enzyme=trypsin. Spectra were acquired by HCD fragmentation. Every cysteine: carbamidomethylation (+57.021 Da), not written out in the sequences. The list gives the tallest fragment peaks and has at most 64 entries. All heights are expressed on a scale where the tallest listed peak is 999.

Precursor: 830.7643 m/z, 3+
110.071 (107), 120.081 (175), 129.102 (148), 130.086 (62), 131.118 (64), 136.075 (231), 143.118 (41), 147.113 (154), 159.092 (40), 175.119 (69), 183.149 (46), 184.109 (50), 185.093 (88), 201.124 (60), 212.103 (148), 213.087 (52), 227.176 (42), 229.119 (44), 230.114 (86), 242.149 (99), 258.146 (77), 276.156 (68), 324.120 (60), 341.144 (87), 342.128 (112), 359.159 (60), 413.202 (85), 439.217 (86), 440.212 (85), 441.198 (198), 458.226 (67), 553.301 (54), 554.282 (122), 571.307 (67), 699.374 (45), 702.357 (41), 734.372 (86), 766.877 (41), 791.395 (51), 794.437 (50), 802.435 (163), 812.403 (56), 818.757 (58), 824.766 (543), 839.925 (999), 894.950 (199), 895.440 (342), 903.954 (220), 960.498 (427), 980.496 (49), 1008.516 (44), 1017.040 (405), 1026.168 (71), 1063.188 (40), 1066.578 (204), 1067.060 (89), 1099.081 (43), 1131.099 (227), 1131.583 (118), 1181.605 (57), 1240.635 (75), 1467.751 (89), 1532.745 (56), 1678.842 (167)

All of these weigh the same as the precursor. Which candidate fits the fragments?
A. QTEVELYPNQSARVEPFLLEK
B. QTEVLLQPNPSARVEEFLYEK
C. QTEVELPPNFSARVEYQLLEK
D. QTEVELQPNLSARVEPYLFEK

Choice B, QTEVLLQPNPSARVEEFLYEK.

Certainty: very high, 99%
Fragment ions:
immonium F	120.081
y1-H2O	129.102
y1-NH3	130.086
immonium Y	136.075
y1	147.113
internal-PS	185.093
internal-EV-CO	201.124
b2-H2O	212.103
b2-NH3	213.087
internal-LL	227.176
internal-EV	229.119
b2	230.114
internal-LQ	242.149
y2-H2O	258.146
y2	276.156
b3-H2O	341.144
b3-NH3	342.128
b3	359.159
y3	439.217
b4-H2O	440.212
b4-NH3	441.198
b4	458.226
b5-H2O	553.301
b5-NH3	554.282
b5	571.307
y5	699.374
y12 2+	734.372
y13 2+	791.395
b7-H2O	794.437
prec-H2O 3+	824.766
y14 2+	839.925
y15-H2O 2+	894.950
y15-NH3 2+	895.440
y15 2+	903.954
y16 2+	960.498
y17-NH3 2+	1008.516
y17 2+	1017.040
y18 2+	1066.578
b19-H2O 2+	1099.081
y19 2+	1131.099
y20 2+	1181.605
y12	1467.751
y14	1678.842